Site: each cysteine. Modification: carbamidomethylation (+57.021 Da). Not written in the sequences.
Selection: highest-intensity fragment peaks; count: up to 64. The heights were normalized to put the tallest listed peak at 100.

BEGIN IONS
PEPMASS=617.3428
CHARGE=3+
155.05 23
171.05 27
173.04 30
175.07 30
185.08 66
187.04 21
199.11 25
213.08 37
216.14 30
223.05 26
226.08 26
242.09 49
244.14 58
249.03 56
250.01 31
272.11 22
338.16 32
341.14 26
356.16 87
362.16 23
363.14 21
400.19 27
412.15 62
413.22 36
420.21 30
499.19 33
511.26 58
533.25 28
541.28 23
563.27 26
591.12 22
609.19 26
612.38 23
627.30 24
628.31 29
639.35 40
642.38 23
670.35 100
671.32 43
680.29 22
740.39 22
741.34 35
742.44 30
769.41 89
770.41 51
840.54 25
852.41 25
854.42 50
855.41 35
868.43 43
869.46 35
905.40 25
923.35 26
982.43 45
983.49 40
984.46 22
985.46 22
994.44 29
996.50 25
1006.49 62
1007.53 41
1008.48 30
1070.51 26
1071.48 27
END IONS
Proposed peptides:
  R(+10)FVQEVVQSQQVAVGR(+10)	99%
PTMs: a heavy SILAC label on R1 and a heavy SILAC label on R16 | Formula: C67[13C]12H132N18[15N]8O24 | Calculated monoisotopic mass: 1849.0073 Da | Precursor error: -0.4 ppm | Intensity explained: 37% | From protein: Rho guanine nucleotide exchange factor 1 (ARHGEF1, Q92888) | Neutral mass: 1849.007 Da | Order taken from the database: R1-E5, S9-Q10
Fragment matches: y1 +R(+10) 185.08 | y2 +G 242.09 | y3 +V 341.14 | y3 2+ 171.05 | y4 +A 412.15 | y5 +V 511.26 | y6 +Q 639.35 | y8 +SQ 854.42 | y9 +Q 982.43 | y11 2+ +VV 591.12 | b6 769.41 | b7 +V 868.43 | b8 +Q 996.50 | b8 2+ 499.19 | b4 or y10 2+ 541.28 | b5 or b11 2+ 670.35 | b6 isotope 770.41 | y8 isotope 855.41

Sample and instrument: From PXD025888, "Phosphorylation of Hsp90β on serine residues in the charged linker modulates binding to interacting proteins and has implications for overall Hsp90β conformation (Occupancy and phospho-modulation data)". Sample from Homo sapiens. The spectra were recorded on Orbitrap Fusion. Low-resolution MS/MS; allow 0.5 m/z on fragment masses.